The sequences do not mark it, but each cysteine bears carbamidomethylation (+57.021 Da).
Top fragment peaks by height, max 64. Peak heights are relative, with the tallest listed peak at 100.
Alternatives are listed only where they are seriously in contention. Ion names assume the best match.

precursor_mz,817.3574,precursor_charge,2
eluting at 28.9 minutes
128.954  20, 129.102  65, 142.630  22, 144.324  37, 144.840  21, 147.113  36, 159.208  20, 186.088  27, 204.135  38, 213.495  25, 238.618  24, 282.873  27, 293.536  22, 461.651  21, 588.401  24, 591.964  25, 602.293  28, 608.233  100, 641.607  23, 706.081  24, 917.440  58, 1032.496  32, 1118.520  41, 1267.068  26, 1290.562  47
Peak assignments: 608.233 = y5, 129.102 = y1-H2O, 917.440 = y8, 1290.562 = y13, 1118.520 = y11, 204.135 = y2, 147.113 = y1
Candidate: GTGQGDSGGPLVCEDGK - very likely
PTMs: only the fixed ones
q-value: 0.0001
Protein's organism: Sparus aurata
Residues whose order the peaks leave open: G1-Q4, G5-D6, S7-G9, P10-V12, C13-D15

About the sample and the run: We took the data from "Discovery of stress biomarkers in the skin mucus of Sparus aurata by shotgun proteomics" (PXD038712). The sample comes from Sparus aurata. The sample: material: skin mucus; treatment: hypoxia. The sample was digested using trypsin. Instrument of acquisition: Q Exactive.